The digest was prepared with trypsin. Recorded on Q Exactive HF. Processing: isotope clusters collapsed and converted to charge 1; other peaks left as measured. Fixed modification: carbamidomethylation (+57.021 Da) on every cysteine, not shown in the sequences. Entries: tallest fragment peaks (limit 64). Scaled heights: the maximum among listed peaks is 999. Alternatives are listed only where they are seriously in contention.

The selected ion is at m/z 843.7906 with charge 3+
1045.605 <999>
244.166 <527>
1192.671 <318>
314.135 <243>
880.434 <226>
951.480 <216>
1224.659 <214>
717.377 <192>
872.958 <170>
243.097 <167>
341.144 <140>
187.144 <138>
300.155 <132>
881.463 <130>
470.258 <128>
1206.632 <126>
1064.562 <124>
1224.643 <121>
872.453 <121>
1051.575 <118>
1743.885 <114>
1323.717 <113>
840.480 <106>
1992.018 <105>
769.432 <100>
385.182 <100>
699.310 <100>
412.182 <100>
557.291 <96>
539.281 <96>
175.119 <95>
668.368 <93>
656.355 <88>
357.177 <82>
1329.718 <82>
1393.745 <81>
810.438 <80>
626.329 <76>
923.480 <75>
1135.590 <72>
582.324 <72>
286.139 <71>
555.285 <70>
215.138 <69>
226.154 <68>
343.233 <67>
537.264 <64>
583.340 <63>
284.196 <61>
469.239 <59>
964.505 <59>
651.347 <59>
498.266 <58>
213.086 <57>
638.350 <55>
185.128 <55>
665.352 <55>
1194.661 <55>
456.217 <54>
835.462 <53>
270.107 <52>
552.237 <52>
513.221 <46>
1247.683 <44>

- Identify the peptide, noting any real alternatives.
  VGAESIVLAGGAQAVAALAYGTESVPK
Confidence in the match: 0.98
Also possible: none found

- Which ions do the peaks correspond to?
  - y2-H2O, 226.15
- y2, 244.17
- int VLA, 284.20
- y3, 343.23
- b4, 357.18
- b6-H2O, 539.28
- b6, 557.29
- b7-H2O, 638.35
- b7, 656.36
- y7, 717.38
- b8, 769.43
- b9, 840.48
- y19-NH3²⁺, 872.45
- y19-NH3²⁺ isotope, 872.96
- y8, 880.43
- y9, 951.48
- y10, 1064.56
- y11, 1135.59
- y12, 1206.63
- b14, 1224.66
- b15, 1323.72
- y19-NH3, 1743.89